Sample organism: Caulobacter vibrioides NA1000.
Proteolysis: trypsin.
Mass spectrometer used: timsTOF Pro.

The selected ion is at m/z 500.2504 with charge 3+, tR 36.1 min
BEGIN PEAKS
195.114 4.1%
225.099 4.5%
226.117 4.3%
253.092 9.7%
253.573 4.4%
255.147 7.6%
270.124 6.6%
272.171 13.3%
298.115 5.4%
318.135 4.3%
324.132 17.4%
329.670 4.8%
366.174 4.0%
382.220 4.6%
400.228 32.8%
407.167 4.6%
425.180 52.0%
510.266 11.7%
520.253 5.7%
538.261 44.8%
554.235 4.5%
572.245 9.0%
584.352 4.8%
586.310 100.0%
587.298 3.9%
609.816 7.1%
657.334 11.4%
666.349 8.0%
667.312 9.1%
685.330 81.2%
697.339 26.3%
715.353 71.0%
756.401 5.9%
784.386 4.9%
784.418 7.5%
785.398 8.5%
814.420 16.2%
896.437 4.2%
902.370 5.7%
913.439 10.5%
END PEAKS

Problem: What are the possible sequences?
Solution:
* TAHDIFVEWQPR (near certain)

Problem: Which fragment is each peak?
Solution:
272.171  y2
400.228  y3
586.310  y4
715.353  y5
814.420  y6
425.180  b4
538.261  b5
685.330  b6
913.439  b8
255.147  y2-NH3
382.220  y3-H2O
697.339  y5-H2O
407.167  b4-H2O
520.253  b5-H2O
667.312  b6-H2O
510.266  a5
657.334  a6
225.099  internal-HD-CO
226.117  internal-QP
253.092  internal-HD
324.132  internal-AHD
366.174  internal-HDI